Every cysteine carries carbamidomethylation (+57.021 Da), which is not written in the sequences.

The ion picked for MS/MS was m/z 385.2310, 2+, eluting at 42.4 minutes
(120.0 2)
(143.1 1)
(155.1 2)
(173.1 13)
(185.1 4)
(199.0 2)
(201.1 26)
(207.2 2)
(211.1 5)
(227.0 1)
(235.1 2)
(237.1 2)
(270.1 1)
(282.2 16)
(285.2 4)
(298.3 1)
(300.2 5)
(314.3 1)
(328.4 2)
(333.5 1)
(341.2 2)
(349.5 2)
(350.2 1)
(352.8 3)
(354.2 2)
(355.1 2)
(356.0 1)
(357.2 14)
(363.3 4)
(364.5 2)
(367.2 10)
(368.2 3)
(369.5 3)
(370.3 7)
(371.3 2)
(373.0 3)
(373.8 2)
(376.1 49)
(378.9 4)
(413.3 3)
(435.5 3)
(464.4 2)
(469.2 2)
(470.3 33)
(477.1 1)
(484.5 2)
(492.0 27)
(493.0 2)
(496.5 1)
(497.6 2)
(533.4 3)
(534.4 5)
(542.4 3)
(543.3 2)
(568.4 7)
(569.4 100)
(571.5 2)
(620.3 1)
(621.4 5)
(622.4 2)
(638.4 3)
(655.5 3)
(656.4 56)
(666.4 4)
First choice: ISVLSDK(+8), 99%
Calculated mass: 768.4473 Da
Explained intensity: 65%
Bond coverage: 4 of 6
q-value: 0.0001
Source protein: Poly(ribitol-phosphate) beta-N-acetylglucosaminyltransferase TarS (tarS, A0A0H3JPC6)
Protein's organism: Staphylococcus aureus
Precursor neutral mass: 768.447 Da
Order not fixed by the main ion series: S5-K7
Peak annotations: [(569.4, "y_5"), (656.4, "y_6"), (376.1, "prec-H2O++"), (470.3, "y_4"), (201.1, "b_2"), (282.2, "b_3-H2O"), (357.2, "y_3"), (173.1, "a_2"), (300.2, "b_3"), (638.4, "y_6-H2O"), (413.3, "b_4")]

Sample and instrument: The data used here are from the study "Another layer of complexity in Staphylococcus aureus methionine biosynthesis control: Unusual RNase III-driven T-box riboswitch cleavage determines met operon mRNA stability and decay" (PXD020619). The sample was prepared from Staphylococcus aureus subsp. aureus str. Newman. Digested with trypsin. Fragmentation | CID. Expect fragment mass errors of up to 0.5 m/z.